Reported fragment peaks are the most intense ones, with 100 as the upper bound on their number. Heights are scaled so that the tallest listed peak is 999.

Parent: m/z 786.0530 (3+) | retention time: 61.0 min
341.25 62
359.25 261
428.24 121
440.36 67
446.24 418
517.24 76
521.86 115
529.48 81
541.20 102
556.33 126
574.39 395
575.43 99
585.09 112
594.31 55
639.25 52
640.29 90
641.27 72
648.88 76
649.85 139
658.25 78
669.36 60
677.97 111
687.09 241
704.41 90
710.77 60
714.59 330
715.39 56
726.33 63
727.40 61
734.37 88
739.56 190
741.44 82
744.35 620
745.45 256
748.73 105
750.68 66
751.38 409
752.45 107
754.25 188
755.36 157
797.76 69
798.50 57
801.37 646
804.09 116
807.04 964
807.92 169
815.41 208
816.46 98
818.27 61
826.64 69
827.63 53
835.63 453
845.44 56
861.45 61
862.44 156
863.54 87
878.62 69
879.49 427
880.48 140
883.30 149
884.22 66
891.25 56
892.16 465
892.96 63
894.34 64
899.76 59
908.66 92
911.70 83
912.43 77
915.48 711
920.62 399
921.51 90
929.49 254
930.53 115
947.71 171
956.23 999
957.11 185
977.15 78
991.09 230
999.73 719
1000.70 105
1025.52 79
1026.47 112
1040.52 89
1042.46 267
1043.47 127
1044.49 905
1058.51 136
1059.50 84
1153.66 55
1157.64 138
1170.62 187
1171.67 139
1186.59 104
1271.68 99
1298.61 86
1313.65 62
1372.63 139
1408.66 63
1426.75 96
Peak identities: y3 +PDK (359.25), y4 +S (446.24), y5 +A (517.24), y6 +G (574.39), y8 +GL (744.35), y9 +A (815.41), y10 +N (929.49), y11 +E (1058.51), y12 +Q (1186.59), y14^2 +YQ (739.56), y17^2 +PIQ (908.66), b5 (541.20), b7 +PI (751.38), b8 +Q (879.49), b9 +Y (1042.46), b10 +Q (1170.62), b11 +Q (1298.61), b11^2 (649.85), b12^2 +E (714.59), b14^2 +NA (807.04), b15^2 +G (835.63), b16^2 +L (892.16), b17^2 +G (920.62), b18^2 +A (956.23), b19^2 +S (999.73), y3-H2O (341.25), y4-H2O (428.24), y6-H2O (556.33), y7-H2O (669.36), y8-H2O (726.33), y10-NH3 (912.43), y11-H2O (1040.52), y13-H2O^2 (648.88), b7-NH3 (734.37), b8-H2O (861.45), b8-NH3 (862.44), b9-NH3 (1025.52), b10-NH3 (1153.66), b17-H2O^2 (911.70), y6 isotope (575.43), y8 isotope (745.45), b7 isotope (752.45), y9 isotope (816.46), b8-NH3 isotope (863.54), b8 isotope (880.48), y10 isotope (930.53), b9 isotope (1043.47), y11 isotope (1059.50), b10 isotope (1171.67)
Peptide call: LPENSPIQYQQENAGLGASPDK
Confidence in the match: very strong, 99%
Alternatives: none found
Mods: none | Elemental formula: C101H158N28O37 | From protein: Uncharacterized protein (mhp493, Q600G2) | Species: Mesomycoplasma hyopneumoniae | Stretches of unproven order: L1-S5, P6-I7, P20-K22

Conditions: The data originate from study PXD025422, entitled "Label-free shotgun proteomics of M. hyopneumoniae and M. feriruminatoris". Organisms in this study: Mesomycoplasma hyopneumoniae 232 and Mycoplasma feriruminatoris. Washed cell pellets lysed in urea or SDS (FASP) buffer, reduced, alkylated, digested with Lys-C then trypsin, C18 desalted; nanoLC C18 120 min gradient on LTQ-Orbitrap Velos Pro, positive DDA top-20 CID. The sample: strain: 232; material: cells; medium: Hayflick medium without glucose with 0.5% sodium pyruvate; time: 48 h growth. The protease used was trypsin. Setup: LTQ Orbitrap Velos, CID. MS2 resolution: low (0.5 m/z tolerance).